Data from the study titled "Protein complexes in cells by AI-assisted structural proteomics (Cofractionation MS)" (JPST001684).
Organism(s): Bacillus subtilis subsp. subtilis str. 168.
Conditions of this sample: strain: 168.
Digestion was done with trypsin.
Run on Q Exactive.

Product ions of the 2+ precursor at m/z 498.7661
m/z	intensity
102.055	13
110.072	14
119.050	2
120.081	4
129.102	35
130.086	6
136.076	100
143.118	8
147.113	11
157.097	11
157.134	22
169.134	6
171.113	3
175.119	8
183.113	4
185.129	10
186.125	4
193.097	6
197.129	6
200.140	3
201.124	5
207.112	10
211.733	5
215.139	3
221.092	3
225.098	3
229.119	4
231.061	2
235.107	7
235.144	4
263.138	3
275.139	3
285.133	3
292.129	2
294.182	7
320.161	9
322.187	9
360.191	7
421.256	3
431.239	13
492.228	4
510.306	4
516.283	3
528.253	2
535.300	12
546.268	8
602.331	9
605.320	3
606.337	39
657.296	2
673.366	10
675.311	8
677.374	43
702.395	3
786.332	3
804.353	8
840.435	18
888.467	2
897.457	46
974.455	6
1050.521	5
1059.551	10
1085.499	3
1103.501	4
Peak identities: 120.081 immonium F, 129.102 a2, 136.076 immonium Y, 157.097 b2, 175.119 y1, 193.097 GY-CO internal, 207.112 YA-CO internal, 221.092 GY internal, 235.107 YA internal, 292.129 GYA internal, 320.161 b3, 322.187 y2, 421.256 y3, 535.300 y4, 606.337 y5, 677.374 y6, 840.435 y7, 897.457 y8
Call: VGYAANVFR
How sure: very high
Molecular formula: C46H69N13O12; Precursor error: -1.2 ppm; Matched intensity: 58%; Bonds covered: 8 of 8; Organism: Bacillus subtilis; Residues whose order the peaks leave open: none